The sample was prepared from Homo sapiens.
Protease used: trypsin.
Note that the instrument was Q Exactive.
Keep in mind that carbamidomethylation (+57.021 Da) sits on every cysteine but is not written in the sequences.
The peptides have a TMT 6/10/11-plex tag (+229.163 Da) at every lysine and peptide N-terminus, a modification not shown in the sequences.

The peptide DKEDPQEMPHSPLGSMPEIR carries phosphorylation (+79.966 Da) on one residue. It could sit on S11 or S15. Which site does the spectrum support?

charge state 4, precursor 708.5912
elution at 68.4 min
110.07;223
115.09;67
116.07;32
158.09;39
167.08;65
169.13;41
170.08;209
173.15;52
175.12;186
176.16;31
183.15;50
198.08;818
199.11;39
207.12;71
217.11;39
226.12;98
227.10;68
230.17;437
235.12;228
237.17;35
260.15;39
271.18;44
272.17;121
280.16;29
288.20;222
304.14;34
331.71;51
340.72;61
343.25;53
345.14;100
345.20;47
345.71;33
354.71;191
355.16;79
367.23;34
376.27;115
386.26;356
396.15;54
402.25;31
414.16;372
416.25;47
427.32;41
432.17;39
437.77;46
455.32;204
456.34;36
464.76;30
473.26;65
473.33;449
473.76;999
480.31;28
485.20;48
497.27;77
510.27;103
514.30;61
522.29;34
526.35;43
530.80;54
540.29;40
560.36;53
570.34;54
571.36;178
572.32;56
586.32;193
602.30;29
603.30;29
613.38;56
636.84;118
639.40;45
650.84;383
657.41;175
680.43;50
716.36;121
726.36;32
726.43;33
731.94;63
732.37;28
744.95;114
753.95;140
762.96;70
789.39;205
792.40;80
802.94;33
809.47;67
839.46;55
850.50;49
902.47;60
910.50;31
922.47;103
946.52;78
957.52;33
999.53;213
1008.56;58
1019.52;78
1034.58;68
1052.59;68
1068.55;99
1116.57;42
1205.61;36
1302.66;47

The peptide is DKEDPQEMPHS(+79.97)PLGSMPEIR; the site is S11. It is S11, and not S15, that fits y(7) at 789.39, y(8) at 902.47 and y(9) at 999.53.

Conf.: confident, 99%
Interpreted peaks: imm(H) (110.07) | y(1)-NH3 (158.09) | y(1) (175.12) | cleaved tag (230.17) | y(2)-NH3 (271.18) | y(2) (288.20) | b(1) (345.20) | PQE internal (355.16) | b(3)++ (416.25) | b(4)-H2O++ (464.76) | b(4)++ (473.76) | y(4)-NH3 (497.27) | y(4) (514.30) | b(5)++ (522.29) | b(6)++ (586.32) | y(11)-H3PO4++ (603.30) | b(7)++ (650.84) | b(8)++ (716.36) | y(6) (732.37) | y(7) (789.39) | y(8) (902.47) | b(4) (946.52) | y(9) (999.53) | y(10)-H3PO4 (1068.55) | y(11)-H3PO4 (1205.61) | y(12)-H3PO4 (1302.66)